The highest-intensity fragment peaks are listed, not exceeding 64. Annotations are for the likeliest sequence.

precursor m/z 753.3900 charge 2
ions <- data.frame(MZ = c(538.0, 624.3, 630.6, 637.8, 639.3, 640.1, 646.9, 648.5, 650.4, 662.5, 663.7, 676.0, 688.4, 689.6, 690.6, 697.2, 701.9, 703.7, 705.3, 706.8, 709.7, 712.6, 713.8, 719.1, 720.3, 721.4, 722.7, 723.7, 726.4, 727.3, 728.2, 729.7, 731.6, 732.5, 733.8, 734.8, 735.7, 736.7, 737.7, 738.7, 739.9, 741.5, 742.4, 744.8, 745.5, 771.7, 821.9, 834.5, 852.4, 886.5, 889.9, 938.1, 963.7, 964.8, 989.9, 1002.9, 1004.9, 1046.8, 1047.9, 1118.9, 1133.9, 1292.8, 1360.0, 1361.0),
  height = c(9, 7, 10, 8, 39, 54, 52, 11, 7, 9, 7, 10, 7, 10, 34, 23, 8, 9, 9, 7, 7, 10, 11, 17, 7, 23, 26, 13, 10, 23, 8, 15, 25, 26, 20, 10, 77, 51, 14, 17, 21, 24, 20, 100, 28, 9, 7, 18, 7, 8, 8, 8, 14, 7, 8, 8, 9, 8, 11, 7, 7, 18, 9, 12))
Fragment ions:
  744.8 precursor-H2O++
  639.3 y12++
Peptide candidates:
  LDGSSGTKEELLEK (very strong)
Modified residues: none | Molecular formula: C63H108N16O26 | Calculated monoisotopic mass: 1504.7621 Da | Matched intensity: 13% | Bond coverage: 1 of 13 | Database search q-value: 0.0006 | Measured neutral mass: 1504.765 Da

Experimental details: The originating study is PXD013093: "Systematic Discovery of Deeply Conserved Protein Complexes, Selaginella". Species of origin: Selaginella moellendorffii. Cleaved with trypsin. Recorded on Orbitrap Fusion Lumos. Fragment tolerance: 0.5 m/z.